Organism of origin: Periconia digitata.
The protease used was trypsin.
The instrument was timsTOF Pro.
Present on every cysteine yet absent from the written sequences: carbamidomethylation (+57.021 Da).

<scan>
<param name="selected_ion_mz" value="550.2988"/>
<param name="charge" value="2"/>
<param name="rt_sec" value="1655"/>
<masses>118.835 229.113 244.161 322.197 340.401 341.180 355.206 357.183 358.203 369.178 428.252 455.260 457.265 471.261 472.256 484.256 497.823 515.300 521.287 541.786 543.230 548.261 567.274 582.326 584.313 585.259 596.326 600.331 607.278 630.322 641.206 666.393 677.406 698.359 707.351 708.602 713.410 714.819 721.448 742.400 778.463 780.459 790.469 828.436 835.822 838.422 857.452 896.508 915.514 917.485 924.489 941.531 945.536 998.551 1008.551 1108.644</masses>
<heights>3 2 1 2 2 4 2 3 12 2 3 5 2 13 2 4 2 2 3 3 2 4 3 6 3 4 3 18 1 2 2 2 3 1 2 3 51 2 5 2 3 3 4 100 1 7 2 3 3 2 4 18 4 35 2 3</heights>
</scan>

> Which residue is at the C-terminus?
Lysine, i.e. K.

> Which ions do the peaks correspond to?
y2 +PK (244.16) | y3 +N (358.20) | y5 +EI (600.33) | y6 +L (713.41) | y7 +D (828.44) | y8 +L (941.53) | y8(2+) (471.26) | y9 +G (998.55) | b7 (742.40) | y3-NH3 (341.18) | y5-H2O (582.33) | y8-NH3 (924.49) | b4-H2O (369.18) | b8-H2O (838.42) | precursor-NH3(2+) (541.79)

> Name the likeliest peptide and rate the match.
TGLDLEINPK
Assignment confidence: very strong

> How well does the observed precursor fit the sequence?
A theoretical m/z of 550.3033 puts the error at -8.2 ppm.